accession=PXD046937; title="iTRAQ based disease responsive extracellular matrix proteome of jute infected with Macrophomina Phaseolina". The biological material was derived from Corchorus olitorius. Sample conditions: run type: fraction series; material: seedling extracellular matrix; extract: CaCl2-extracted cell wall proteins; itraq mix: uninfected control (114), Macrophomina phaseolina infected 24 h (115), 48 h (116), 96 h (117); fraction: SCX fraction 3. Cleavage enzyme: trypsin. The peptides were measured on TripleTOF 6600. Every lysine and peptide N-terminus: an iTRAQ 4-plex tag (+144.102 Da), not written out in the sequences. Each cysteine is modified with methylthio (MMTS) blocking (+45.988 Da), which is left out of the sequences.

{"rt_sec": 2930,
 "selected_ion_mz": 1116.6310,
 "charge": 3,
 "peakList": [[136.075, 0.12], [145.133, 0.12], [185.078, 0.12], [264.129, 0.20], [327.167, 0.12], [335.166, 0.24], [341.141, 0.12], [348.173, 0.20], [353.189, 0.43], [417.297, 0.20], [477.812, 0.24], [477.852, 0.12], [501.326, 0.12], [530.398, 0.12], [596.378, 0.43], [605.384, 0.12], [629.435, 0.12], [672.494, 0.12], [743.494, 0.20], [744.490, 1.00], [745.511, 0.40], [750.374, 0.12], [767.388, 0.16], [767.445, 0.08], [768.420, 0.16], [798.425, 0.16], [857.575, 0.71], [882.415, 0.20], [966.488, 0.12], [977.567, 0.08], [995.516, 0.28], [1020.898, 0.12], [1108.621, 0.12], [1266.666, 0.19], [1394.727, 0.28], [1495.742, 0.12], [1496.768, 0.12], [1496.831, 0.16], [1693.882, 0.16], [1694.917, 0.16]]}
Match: KIVDIPPSALAFNPTTGAGTIIDSGTVFTR
ID confidence: 90%
PTMs: only the fixed ones
Precursor error: +9.9 ppm
Matched intensity: 49%
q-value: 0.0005
Peak assignments: 477.81 b(6)^2+, 530.40 b(2), 596.38 b(9)-H2O^2+, 605.38 b(9)^2+, 744.49 b(4), 750.37 y(7)-NH3, 857.58 b(5), 882.42 y(8), 977.57 b(16)^2+, 995.52 y(9), 1108.62 y(10), 1266.67 y(12), 1394.73 y(14), 1693.88 y(17)